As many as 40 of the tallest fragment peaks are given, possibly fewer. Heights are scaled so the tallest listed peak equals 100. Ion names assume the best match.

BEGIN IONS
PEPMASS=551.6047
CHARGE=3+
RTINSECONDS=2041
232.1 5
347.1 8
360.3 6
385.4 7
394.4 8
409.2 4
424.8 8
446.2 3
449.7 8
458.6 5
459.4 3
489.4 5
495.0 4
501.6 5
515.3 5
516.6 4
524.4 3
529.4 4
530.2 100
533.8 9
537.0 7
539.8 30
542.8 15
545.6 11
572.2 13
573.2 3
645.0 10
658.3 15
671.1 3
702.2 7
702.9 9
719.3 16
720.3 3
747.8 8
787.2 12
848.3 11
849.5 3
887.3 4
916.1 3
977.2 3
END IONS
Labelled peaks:
- 232.1: y2
- 347.1: y3
- 424.8: b6(2+)
- 446.2: y4
- 489.4: b7(2+)
- 515.3: b3
- 530.2: y5-NH3
- 545.6: precursor-H2O(3+)
- 572.2: b4
- 573.2: b4 isotope
- 645.0: b10-H2O(2+)
- 658.3: y6-H2O
- 719.3: b5
- 720.3: b5 isotope
- 787.2: y7-H2O
- 848.3: b6
- 977.2: b7
Rank 1: [+229.1629]-VGEGFEEETVDGR, 99%
Modifications: a TMT 6/10/11-plex tag on the N-terminus; Elemental formula: C67[13C]4H110N17[15N]O27; Calculated mass: 1651.7892 Da; Precursor error: +1.8 ppm; Intensity explained: 59%; Cleavages seen: 8 of 12; From protein: Cellular retinoic acid-binding protein 1 (CRABP1, P29762); Protein positions: 68-80; Species: Homo sapiens; Order not fixed by the main ion series: V1-E3, E8-T9, G12-R13

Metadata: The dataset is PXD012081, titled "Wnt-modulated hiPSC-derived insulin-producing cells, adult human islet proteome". The specimen is from Homo sapiens. The sample: run type: fraction series; material: hiPSC-derived pancreatic endocrine cells and adult pancreatic islets (mixed in TMT pool); extract: basic pH reversed-phase peptide fraction. Digested with trypsin. Data were collected with CID fragmentation on Orbitrap Fusion. MS2 resolution: low (0.5 m/z tolerance).